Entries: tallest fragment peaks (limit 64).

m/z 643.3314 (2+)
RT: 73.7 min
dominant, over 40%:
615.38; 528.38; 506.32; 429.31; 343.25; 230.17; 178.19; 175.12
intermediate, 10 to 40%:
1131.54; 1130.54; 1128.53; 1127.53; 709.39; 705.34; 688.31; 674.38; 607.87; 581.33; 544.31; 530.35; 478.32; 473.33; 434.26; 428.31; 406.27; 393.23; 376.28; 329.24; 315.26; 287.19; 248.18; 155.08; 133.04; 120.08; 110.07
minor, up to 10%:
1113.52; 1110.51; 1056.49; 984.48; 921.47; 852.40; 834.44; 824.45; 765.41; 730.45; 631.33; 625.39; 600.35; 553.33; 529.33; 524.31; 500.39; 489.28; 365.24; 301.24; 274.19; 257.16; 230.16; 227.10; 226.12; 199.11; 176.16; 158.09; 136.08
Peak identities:
- y1 +R, 175.12
- y2 +V, 274.19
- y6, 705.34
- y7 +F, 852.40
- b1 +[TMT6plex]-G, 287.19
- b2 +F, 434.26
- b3 +F, 581.33
- b5 +PS, 765.41
- y1-NH3, 158.09
- y2-NH3, 257.16
- y6-NH3, 688.31
- b6-H2O, 834.44
- a2, 406.27
- a3, 553.33
- F immonium, 120.08
- C(cam) immonium, 133.04
- tag ion, 230.17
Best match: [TMT6plex]-GFFPSSC[Carbamidomethyl]VR
Confidence: high
PTMs: a TMT 6/10/11-plex tag on the N-terminus and carbamidomethylation on C7
Molecular formula: C55[13C]4H89N14[15N]O15S
Monoisotopic mass: 1284.6488 Da
Precursor mass error: -0.4 ppm
Share of listed intensity explained: 30%
Bonds covered: 6 of 8
Species: Homo sapiens
Precursor neutral mass: 1284.648 Da

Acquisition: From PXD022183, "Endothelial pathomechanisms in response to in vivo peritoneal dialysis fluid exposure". Material from Homo sapiens was analysed. The study examines how exposure to conventional glucose-based peritoneal dialysis fluid changes the proteome of peritoneal vascular endothelium. Omental arterioles were micro-dissected from biopsies of children on peritoneal dialysis and of age-matched controls with normal renal function, then compared by TMT multiplexed proteomics; a parallel in vitro endothelial cell model tested dialysis fluid with and without alanyl-glutamine. Cleaved with trypsin. How were the spectra acquired? On Q Exactive, using HCD.